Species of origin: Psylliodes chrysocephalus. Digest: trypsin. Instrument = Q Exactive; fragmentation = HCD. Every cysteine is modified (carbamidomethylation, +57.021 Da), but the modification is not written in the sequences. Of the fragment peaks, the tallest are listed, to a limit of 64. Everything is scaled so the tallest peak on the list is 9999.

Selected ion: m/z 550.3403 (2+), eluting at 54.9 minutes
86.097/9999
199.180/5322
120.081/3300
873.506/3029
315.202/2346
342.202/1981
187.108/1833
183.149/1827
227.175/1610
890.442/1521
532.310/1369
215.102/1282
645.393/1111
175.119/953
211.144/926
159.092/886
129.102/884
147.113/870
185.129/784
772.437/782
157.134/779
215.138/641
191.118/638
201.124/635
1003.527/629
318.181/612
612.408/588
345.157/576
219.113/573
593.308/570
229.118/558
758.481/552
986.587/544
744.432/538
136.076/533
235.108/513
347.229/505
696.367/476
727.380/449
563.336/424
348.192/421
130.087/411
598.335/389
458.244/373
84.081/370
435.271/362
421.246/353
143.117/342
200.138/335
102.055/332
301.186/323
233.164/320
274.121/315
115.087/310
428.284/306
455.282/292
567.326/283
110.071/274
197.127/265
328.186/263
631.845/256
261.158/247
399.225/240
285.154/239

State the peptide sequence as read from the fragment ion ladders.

Precursor: m/z 550.3403; charge: 2+; neutral mass: 1098.666 Da.

Reading the y ions from the C-terminus, with water plus a proton (19.018) as the start:
y1 147.113: +128.095 = K
y3 347.229: +200.116 = a gap, perhaps L/I + S, or T + V
y5 532.310: +185.081 = a gap, perhaps A + N, or G + Q
y6 645.393: +113.083 = L/I
y7 758.481: +113.088 = L/I
y8 873.506: +115.025 = D
y9 986.587: +113.081 = L/I
The whole peptide (MH+) lies 113.09 above the last y ion, matching L/I

Series: b; read from: N-terminus; start: a proton (1.007):
b2 227.175: +226.168 = maybe L/I + L/I
b3 342.202: +115.027 = D
b4 455.282: +113.080 = L/I

Reading, N- to C-terminus: LLDLL<gap 185.081><gap 200.116>K (unresolved stretches are given as masses). Mass does not tell L from I, so L stands for either.

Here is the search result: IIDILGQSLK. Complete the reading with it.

185.081 Da is GQ, whose residues add up to 185.080.
200.116 Da is SL, whose residues add up to 200.116.
Peptide mass: 1098.665 Da (calculated).

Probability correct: 99%
Fragment ions: 84.081 (K-NH3 immonium); 86.097 (L/I immonium); 129.102 (y_1-H2O); 130.087 (y_1-NH3); 147.113 (y_1); 199.180 (a_2); 201.124 (int(SL)); 227.175 (b_2); 229.118 (int(ID)); 342.202 (b_3); 347.229 (y_3); 399.225 (int(DILG)); 455.282 (b_4); 532.310 (y_5); 645.393 (y_6); 758.481 (y_7); 873.506 (y_8); 986.587 (y_9)